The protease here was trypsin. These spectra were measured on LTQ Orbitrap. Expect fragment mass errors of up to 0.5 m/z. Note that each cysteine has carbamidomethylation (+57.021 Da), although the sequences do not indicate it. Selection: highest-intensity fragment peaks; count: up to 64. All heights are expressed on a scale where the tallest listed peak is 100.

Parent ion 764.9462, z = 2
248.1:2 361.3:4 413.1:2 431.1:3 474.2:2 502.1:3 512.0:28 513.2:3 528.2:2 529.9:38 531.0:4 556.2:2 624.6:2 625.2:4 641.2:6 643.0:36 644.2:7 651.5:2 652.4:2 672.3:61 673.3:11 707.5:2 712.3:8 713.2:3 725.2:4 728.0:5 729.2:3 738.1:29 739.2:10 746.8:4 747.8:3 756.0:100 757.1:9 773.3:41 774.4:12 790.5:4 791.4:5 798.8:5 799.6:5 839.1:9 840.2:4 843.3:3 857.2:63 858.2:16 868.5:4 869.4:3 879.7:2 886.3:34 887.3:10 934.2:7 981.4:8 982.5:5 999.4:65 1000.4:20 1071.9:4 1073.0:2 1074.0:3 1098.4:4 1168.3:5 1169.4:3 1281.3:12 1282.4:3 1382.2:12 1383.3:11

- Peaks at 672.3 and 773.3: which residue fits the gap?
  The distance between the peaks is 101.0, which fits the residue mass of threonine (T), 101.0.

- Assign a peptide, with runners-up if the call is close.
  DVDTVLLTPTLLTK, confident

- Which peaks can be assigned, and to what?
  248.1	y2
413.1	b4-H2O
474.2	y4
502.1	a5
512.0	b5-H2O
513.2	b5-H2O isotope
529.9	b5
531.0	b5 isotope
625.2	b6-H2O
643.0	b6
644.2	b6 isotope
672.3	y6
673.3	y6 isotope
738.1	b7-H2O
739.2	b7-H2O isotope
756.0	precursor-H2O++
773.3	y7
774.4	y7 isotope
839.1	b8-H2O
840.2	b8-H2O isotope
857.2	b8
858.2	b8 isotope
886.3	y8
887.3	y8 isotope
981.4	y9-H2O
982.5	y9-H2O isotope
999.4	y9
1000.4	y9 isotope
1098.4	y10
1168.3	b11
1169.4	b11 isotope
1281.3	b12
1282.4	b12 isotope

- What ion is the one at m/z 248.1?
  The ion y2 gives the peak at m/z 248.1; it corresponds to the last 2 residues (TK), charge 1+.

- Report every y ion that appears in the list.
  y2, y4, y6, y7, y8, y9 and y10.

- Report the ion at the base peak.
  m/z 756.0: precursor-H2O++, the whole peptide after loss of water.

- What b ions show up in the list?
  b5, b6, b8, b11 and b12.